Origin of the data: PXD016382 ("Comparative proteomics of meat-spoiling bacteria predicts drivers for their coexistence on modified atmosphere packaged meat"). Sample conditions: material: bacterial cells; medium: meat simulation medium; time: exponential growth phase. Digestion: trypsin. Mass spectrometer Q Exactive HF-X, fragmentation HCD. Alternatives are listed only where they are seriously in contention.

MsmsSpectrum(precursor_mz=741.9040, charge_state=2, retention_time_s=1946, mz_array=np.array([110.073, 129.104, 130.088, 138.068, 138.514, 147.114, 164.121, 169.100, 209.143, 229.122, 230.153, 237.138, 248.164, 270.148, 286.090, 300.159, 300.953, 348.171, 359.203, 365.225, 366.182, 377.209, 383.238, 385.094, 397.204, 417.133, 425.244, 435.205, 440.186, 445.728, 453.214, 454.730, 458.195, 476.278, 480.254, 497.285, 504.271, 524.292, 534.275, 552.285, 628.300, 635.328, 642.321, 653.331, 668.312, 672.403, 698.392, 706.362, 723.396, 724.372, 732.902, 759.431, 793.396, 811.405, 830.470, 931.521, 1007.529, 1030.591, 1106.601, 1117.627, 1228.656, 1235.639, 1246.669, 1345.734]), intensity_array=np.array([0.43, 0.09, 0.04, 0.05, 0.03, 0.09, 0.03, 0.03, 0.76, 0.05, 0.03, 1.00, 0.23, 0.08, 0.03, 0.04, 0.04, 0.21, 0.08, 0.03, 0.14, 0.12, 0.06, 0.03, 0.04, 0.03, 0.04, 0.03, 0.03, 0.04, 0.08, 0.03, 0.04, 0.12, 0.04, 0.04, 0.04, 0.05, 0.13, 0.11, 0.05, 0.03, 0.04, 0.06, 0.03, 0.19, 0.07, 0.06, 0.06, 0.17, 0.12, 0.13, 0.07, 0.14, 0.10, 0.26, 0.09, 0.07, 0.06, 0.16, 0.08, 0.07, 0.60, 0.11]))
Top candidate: HVESVTASPVVETK
ID confidence: 99%
Modified residues: none; Elemental formula: C64H107N17O23; Mass error: +14.1 ppm; Explained intensity: 87%; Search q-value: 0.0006; Species: Carnobacterium divergens; Specificity: one end was not made by the enzyme; Order not fixed by the main ion series: none
Marked peaks:
- b2, 237.138
- a2, 209.143
- y12, 1246.669
- imm(H), 110.073
- y9, 931.521
- y2, 248.164
- b3-H2O, 348.171
- y6, 672.403
- b7, 724.372
- y11, 1117.627
- b8, 811.405
- b3, 366.182
- b5-H2O, 534.275
- y7, 759.431
- y3, 377.209
- parent-H2O++, 732.902
- y4, 476.278
- y13, 1345.734
- b5, 552.285
- y8, 830.470
- y1-H2O, 129.104
- b10, 1007.529
- y1, 147.114
- y12-H2O, 1228.656
- b4, 453.214
- b12, 1235.639
- b8-H2O, 793.396
- y10, 1030.591
- b7-H2O, 706.362
- b11, 1106.601
- b6, 653.331
- VE internal, 229.122
- a5, 524.292
- b8-H2O++, 397.204
- b10++, 504.271
- PVVE internal, 425.244
- b9-H2O++, 445.728
- y1-NH3, 130.088
- b6-H2O, 635.328
- b4-H2O, 435.205
- b9++, 454.730
- y2-H2O, 230.153